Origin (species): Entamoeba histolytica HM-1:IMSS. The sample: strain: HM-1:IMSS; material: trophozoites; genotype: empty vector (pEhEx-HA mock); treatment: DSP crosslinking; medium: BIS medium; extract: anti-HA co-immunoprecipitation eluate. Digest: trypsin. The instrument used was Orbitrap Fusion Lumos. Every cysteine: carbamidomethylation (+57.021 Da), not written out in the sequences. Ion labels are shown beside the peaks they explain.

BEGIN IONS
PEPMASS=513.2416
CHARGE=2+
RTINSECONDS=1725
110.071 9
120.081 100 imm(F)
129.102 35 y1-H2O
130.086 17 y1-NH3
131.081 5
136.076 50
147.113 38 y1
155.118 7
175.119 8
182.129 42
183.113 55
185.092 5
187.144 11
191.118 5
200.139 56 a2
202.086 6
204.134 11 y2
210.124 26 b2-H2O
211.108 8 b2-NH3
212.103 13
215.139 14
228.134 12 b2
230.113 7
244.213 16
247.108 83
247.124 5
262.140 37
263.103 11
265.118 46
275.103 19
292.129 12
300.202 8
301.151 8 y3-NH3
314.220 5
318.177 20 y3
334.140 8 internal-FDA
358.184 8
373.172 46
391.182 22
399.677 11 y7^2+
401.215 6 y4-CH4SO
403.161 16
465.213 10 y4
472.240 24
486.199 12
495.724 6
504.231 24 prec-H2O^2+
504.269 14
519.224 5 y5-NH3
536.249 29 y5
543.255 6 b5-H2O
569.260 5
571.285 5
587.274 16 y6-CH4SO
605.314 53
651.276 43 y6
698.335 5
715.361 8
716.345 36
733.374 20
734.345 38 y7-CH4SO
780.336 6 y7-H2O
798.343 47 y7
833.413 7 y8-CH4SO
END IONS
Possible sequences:
#1 QVFDAM[Oxidation]NGK (prob. 0.99)
Modifications: oxidation on M6
Molecular formula: C43H68N12O15S
Error: +3.8 ppm
Bonds covered: 7 of 8
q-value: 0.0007
Order not fixed by the main ion series: Q1-V2